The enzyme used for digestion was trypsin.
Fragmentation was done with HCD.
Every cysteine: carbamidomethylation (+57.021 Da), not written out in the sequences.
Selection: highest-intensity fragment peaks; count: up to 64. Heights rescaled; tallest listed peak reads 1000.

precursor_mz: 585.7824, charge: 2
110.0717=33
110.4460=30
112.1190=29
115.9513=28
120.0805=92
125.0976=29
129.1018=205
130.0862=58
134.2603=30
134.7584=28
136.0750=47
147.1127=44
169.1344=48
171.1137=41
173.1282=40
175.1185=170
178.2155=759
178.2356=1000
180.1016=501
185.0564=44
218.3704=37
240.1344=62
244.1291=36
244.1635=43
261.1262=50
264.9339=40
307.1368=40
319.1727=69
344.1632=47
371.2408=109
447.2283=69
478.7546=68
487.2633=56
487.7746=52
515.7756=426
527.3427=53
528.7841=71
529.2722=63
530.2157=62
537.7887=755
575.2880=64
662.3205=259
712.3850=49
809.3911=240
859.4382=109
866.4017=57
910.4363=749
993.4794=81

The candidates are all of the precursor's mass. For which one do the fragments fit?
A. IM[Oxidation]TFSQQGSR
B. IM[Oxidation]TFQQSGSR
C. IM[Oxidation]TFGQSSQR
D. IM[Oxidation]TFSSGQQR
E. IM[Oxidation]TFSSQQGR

Option A. For the b and y ions, the match counts are 8 for A, 6 for B, 5 for C, 6 for D and 6 for E.

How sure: 99%
Fragment ions: 120.08 (imm(F)), 175.12 (y1), 261.13 (b2), 319.17 (y3), 344.16 (b3-H2O), 447.23 (y4), 575.29 (y5), 662.32 (y6), 809.39 (y7), 910.44 (y8), 993.48 (y9-CH4SO)